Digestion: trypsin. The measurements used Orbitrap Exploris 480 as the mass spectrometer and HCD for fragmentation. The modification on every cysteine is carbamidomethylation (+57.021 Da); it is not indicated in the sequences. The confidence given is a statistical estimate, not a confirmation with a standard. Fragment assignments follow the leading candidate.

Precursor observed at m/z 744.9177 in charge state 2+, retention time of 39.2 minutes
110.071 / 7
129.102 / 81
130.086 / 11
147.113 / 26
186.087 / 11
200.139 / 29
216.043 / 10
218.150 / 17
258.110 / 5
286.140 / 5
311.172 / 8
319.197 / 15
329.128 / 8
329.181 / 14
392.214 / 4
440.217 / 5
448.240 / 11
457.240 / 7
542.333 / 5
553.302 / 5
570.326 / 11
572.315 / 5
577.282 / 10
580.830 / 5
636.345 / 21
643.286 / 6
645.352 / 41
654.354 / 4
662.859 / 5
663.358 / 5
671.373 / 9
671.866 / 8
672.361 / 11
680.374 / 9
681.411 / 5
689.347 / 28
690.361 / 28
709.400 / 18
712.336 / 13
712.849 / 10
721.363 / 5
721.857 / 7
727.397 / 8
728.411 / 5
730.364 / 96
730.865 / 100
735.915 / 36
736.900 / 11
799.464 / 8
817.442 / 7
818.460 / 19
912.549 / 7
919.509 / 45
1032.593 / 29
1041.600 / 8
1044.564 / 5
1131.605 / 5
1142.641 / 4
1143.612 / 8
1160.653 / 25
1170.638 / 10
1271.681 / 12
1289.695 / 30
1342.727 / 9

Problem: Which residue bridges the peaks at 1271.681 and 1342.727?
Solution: Observed 71.046, residue mass 71.037, matched to alanine (A).

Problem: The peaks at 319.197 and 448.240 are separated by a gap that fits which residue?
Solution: With a residue mass of 129.043, glutamate (E) matches the gap of 129.043.

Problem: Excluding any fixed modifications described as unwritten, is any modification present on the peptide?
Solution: No, nothing to report.

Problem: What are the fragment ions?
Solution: y(1) +K (147.11), y(2) +A (218.15), y(3) +T (319.20), y(4) +E (448.24), y(5) +E (577.28), y(6) +L (690.36), y(7) +K (818.46), y(8) +T (919.51), y(9) +L (1032.59), y(10) +Q (1160.65), y(10)²⁺ (580.83), y(11) +E (1289.70), y(11)²⁺ (645.35), y(12)²⁺ +K (709.40), b(2) +AK (200.14), b(3) +E (329.18), b(4) +Q (457.24), b(5) +L (570.33), b(6) +T (671.37), b(7) +K (799.46), b(8) +L (912.55), b(9) +E (1041.60), b(10) +E (1170.64), b(11) +T (1271.68), b(11)²⁺ (636.35), b(12) +A (1342.73), b(12)²⁺ (671.87), y(1)-H2O (129.10), y(1)-NH3 (130.09), y(6)-H2O (672.36), y(10)-H2O (1142.64), y(10)-NH3²⁺ (572.32), b(3)-H2O (311.17), b(4)-NH3 (440.22), b(5)-NH3 (553.30), b(12)-H2O²⁺ (662.86), a(5) (542.33), prec-H2O²⁺ (735.92), internal EQ (258.11), b(12)-H2O²⁺ M+1 (663.36)

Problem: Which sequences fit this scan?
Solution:
* AKEQLTKLEETAK	0.99

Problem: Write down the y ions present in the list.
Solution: y1, y2, y3, y4, y5, y6, y7, y8, y9, y10, y11 and y12.

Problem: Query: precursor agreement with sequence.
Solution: Compared with the calculated m/z (744.9170), the error amounts to +0.9 ppm.